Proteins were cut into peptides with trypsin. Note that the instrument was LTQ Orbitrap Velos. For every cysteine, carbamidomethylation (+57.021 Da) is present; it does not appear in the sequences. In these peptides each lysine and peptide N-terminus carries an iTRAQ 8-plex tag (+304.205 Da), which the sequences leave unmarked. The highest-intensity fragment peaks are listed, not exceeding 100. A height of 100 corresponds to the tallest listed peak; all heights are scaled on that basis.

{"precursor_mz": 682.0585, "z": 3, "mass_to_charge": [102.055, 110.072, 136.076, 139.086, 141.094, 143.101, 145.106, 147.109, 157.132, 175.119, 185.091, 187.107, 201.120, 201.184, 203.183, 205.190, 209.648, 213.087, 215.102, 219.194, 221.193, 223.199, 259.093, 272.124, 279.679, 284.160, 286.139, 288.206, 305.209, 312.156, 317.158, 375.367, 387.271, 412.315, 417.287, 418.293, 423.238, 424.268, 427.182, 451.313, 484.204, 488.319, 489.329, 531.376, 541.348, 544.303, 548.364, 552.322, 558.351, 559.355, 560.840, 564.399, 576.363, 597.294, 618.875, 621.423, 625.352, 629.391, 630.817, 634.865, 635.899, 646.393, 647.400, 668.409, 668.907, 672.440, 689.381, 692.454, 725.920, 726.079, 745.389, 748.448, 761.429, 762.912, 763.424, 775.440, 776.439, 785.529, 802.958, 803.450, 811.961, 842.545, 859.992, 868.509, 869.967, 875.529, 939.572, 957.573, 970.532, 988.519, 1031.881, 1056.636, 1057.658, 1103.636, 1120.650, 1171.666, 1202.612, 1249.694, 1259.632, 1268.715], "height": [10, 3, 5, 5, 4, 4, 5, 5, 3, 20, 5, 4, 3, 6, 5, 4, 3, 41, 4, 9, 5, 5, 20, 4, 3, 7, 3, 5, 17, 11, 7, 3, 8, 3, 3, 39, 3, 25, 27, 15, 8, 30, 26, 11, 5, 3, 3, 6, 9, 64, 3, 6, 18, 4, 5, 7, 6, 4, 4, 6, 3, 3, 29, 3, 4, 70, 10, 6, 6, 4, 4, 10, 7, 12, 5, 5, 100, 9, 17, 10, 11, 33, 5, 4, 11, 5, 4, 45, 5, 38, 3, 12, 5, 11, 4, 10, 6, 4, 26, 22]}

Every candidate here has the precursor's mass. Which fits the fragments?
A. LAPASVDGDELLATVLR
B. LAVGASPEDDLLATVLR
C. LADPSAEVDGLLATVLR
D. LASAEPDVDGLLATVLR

Answer: D

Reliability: confident, 99%
Identified fragments: y_1 at 175.119; y_2 at 288.206; y_3 at 387.271; y_4 at 488.319; y_5 at 559.355; y_6 at 672.440; y_7 at 785.529; y_8 at 842.545; y_9 at 957.573; y_10 at 1056.636; y_11 at 1171.666; y_12 at 1268.715; y_12 2+ at 634.865; b_1 at 418.293; b_2 at 489.329; b_3 at 576.363; b_4 at 647.400; b_5 at 776.439; b_7 at 988.519; b_9 at 1202.612; b_10 at 1259.632; y_5-H2O at 541.348; y_9-H2O at 939.572; b_3-H2O at 558.351; b_4-H2O at 629.391; a_3 at 548.364; a_5 at 748.448; internal PD-CO at 185.091; internal DV-CO at 187.107; internal PD at 213.087; internal DV at 215.102; internal VDG at 272.124; internal DGL at 286.139; internal PDV at 312.156; internal PDVD at 427.182; internal PDVDG at 484.204; imm(E) at 102.055